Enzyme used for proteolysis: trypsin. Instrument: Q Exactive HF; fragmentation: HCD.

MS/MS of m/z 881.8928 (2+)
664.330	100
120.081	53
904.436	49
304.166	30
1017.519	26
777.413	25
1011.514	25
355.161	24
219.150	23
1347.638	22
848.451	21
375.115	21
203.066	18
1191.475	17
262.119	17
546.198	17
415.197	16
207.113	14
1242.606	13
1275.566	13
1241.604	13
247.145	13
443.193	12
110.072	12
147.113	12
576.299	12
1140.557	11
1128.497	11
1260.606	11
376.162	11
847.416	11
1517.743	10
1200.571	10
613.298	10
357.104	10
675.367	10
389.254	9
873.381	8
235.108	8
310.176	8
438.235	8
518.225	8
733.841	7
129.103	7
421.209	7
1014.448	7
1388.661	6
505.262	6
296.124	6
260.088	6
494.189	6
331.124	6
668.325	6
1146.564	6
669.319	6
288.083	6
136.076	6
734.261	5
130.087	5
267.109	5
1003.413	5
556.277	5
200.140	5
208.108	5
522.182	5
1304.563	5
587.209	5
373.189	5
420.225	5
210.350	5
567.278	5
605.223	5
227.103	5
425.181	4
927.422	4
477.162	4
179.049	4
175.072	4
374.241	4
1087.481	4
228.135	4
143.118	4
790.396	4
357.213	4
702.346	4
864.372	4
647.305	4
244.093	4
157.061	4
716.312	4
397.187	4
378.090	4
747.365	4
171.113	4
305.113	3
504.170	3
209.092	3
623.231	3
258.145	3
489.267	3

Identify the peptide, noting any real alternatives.
#1 SDGDFTEYALPEQYK (99%)

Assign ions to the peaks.
y5 664.33, immonium F 120.08, y6 777.41, y8 1011.51, internal-PEQ 355.16, y7 848.45, b4 375.12, b2 203.07, y10 isotope 1242.61, y10 1241.60, y1 147.11, y9 1140.56, b4-H2O 357.10, parent-NH3++ 873.38, y2 310.18, y3 438.24, internal-PEQY 518.23, y1-H2O 129.10, y3-NH3 421.21, y11 1388.66, b3 260.09, a5 494.19, internal-DGD 288.08, immonium Y 136.08, b7-H2O 734.26, y1-NH3 130.09, b5 522.18, y3-H2O 420.23, y4 567.28, b6-H2O 605.22, a2 175.07, y5-NH3 647.31, b5-H2O 504.17, b6 623.23
Looks chimeric with: FVGLSNELGGDVSDQVK, charge 2, m/z 882.44; its peaks: b2 247.15, b3 304.17, y3 374.24, y4 489.27, y5 576.30, y6 675.37, b7 747.37, y7 790.40, y8 847.42, y9 904.44, y10 1017.52, y11 1146.56, y12 1260.61, y13 1347.64, y15 1517.74